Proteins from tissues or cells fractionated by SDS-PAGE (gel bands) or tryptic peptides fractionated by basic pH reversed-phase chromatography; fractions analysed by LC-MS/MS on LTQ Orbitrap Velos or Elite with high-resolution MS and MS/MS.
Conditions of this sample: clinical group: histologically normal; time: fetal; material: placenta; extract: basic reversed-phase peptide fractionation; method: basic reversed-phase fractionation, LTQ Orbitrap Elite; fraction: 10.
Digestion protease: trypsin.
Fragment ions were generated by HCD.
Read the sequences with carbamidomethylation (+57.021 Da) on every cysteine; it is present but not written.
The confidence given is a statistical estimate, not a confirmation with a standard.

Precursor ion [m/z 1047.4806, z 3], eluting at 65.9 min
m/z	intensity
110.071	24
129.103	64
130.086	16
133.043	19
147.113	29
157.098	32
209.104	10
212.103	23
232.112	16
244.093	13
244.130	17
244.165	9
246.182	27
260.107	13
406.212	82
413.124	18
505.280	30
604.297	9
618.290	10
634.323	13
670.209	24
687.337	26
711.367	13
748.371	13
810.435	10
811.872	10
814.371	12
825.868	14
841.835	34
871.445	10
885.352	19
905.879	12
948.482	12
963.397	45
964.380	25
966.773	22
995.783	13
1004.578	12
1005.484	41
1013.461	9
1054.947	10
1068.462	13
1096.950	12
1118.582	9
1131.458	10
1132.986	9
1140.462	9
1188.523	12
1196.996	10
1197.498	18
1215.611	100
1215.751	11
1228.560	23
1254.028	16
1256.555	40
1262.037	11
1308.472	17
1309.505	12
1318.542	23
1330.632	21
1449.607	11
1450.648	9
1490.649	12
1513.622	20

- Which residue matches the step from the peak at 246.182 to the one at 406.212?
  The two peaks differ by 160.030; this matches cysteine (C) with carbamidomethylation, residue mass 160.031.

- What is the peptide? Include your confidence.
  GVSPNYPRPCQPCHCDPIGSLNEVCVK - firm, 99%

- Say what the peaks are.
  110.071: immonium H
129.103: a2+
130.086: y1-NH3+
133.043: immonium C(cam)
147.113: y1+
157.098: b2+
212.103: int(PN)
232.112: int(VC-CO)
244.093: int(NE)
244.130: b3+
246.182: y2+
260.107: int(VC)
406.212: y3+
413.124: int(HCD)
505.280: y4+
618.290: b6+
634.323: y5+
670.209: int(PCHCD)
748.371: y6+
825.868: b14++
871.445: b8+
905.879: b15++
948.482: y8+
963.397: b16++
1068.462: b18++
1118.582: y10+
1188.523: b21-NH3++